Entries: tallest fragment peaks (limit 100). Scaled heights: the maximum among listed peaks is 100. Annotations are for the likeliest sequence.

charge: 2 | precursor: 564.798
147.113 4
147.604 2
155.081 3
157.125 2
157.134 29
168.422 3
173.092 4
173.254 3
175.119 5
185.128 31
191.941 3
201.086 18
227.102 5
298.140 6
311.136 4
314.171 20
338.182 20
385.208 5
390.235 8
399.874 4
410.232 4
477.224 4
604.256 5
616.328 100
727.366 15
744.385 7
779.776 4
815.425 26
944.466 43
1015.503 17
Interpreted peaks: 147.11 y1; 155.08 AT-H2O internal; 157.13 a2; 173.09 AT internal; 185.13 b2; 201.09 AE internal; 227.10 PE internal; 298.14 PEA internal; 314.17 b3; 385.21 b4; 390.24 y4; 616.33 y6; 727.37 y7-NH3; 744.39 y7; 815.43 y8; 944.47 y9; 1015.50 y10
Best hit: LAEAQPEATAK
Probability: 0.99
PTMs: none | Chemical formula: C48H81N13O18 | Matched intensity: 84% | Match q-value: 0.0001 | Precursor neutral mass: 1127.581 Da

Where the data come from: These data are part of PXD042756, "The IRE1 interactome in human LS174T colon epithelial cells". Species: Homo sapiens. Sample conditions: strain: LS174T; material: colon epithelial cell line. The digest was prepared with trypsin. Acquisition instrument: Q Exactive. Multiply charged fragments may be listed at their singly charged m/z, since the data were charge-deconvoluted.